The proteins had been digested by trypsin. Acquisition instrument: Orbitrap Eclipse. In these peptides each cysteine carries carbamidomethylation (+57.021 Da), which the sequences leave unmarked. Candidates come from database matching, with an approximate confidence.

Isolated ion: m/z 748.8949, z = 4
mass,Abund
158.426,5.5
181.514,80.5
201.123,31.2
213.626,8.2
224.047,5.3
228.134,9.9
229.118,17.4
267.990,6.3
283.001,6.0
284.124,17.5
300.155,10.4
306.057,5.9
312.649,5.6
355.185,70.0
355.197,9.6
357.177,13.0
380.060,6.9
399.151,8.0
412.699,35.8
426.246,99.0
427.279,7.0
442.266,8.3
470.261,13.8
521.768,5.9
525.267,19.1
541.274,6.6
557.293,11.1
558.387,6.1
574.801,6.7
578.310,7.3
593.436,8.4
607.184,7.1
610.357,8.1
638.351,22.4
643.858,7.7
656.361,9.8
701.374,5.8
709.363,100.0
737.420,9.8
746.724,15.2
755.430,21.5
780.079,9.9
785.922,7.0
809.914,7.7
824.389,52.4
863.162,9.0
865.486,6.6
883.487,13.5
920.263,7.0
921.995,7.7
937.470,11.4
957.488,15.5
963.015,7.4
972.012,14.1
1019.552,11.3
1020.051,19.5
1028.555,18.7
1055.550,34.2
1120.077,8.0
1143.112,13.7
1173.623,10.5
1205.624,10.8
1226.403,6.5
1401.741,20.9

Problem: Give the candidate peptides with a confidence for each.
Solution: DLAGLSVVQPVGPELHASATLIDPADPGPR
Match probability: 99%

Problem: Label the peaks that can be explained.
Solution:
- a2, 201.123
- y4++, 213.626
- int(VQ), 228.134
- b2, 229.118
- int(GPE), 284.124
- b3, 300.155
- y7++, 355.185
- b4, 357.177
- int(DPAD), 399.151
- y8++, 412.699
- y4, 426.246
- a5, 442.266
- b5, 470.261
- y5, 541.274
- b6, 557.293
- b7-H2O, 638.351
- b7, 656.361
- y7, 709.363
- b8-H2O, 737.420
- y22+++, 746.724
- b8, 755.430
- y8, 824.389
- b9, 883.487
- y9, 937.470
- y19++, 957.488
- b20-H2O++, 963.015
- b20++, 972.012
- b21-H2O++, 1019.552
- b21-NH3++, 1020.051
- b21++, 1028.555
- y21++, 1055.550
- y12-NH3, 1205.624

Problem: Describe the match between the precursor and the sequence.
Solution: Calculated m/z 748.8989 implies an error of -5.4 ppm.

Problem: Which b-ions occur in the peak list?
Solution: b2, b3, b4, b5, b6, b7, b8, b9, b20 and b21.